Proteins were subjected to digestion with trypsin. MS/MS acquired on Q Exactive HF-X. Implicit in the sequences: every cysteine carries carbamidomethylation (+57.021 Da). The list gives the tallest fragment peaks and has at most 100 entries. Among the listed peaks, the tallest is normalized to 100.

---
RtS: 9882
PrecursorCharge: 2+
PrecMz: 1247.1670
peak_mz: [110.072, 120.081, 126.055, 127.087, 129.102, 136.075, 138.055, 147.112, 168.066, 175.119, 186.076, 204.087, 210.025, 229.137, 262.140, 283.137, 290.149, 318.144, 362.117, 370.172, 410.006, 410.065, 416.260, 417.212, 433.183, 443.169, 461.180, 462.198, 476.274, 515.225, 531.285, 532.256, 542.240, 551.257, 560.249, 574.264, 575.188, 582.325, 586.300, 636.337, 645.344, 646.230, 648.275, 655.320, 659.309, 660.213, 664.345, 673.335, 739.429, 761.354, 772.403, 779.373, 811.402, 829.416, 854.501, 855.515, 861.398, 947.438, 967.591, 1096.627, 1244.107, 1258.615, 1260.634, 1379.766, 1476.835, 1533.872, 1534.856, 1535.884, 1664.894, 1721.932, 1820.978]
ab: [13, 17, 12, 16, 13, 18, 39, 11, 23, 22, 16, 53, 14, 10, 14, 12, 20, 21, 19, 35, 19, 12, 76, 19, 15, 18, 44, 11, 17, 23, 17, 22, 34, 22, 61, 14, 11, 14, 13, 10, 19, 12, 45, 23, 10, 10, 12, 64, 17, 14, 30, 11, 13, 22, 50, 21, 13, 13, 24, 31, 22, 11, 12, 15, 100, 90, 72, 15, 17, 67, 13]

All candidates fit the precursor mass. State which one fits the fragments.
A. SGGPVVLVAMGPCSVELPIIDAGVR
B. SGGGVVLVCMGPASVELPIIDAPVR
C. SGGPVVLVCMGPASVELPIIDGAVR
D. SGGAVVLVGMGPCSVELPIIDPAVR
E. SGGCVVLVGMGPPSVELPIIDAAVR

Selected: E, SGGCVVLVGMGPPSVELPIIDAAVR. Compare the matched b and y ions: 1 for A, 6 for B, 1 for C, 1 for D and 18 for E.

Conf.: 99%
Annotation:
175.12,y1
362.12,b4
416.26,y4
433.18,a5
443.17,b5-H2O
461.18,b5
531.29,y5
532.26,a6
542.24,b6-H2O
560.25,b6
655.32,b7-H2O
673.34,b7
772.40,b8
811.40,b9-H2O
829.42,b9
854.50,y8
967.59,y9
1096.63,y10
1379.77,y13
1476.84,y14
1533.87,y15
1664.89,y16
1721.93,y17
1820.98,y18